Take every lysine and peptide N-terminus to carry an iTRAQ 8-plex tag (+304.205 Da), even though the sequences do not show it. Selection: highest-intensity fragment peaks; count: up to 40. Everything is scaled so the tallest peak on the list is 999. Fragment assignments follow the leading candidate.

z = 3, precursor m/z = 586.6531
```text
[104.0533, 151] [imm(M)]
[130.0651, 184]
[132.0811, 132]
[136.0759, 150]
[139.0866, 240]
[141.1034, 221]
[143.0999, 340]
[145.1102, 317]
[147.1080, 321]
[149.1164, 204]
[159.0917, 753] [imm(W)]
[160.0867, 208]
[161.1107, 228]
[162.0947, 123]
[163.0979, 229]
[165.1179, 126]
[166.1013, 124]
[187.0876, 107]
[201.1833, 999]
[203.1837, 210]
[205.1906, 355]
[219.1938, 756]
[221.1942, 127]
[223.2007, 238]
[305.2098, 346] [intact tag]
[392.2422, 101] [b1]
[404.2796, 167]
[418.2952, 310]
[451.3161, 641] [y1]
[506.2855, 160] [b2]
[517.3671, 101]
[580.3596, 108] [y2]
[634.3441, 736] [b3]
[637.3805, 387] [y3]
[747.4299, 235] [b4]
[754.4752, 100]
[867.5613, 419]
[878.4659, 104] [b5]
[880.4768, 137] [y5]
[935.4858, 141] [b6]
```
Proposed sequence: SNQIMGWGEK
Reliability: confident, 99%
Mods: only the fixed ones | Mass error: -1.0 ppm | Cleavages seen: 9 of 9 | Precursor neutral mass: 1756.937 Da | Order taken from the database: none

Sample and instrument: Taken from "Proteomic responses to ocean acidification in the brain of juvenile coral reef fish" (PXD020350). The sample derives from Acanthochromis polyacanthus. Sample details: material: whole brain; time: juvenile, 5 weeks old; extract: protein, tryptic peptides, SCX fractionated; mixed channels: control and elevated CO2 (short-term, long-term, inter-generational) for sensitive and tolerant parental phenotypes. Cleaved with trypsin. Acquisition was done on Q Exactive HF.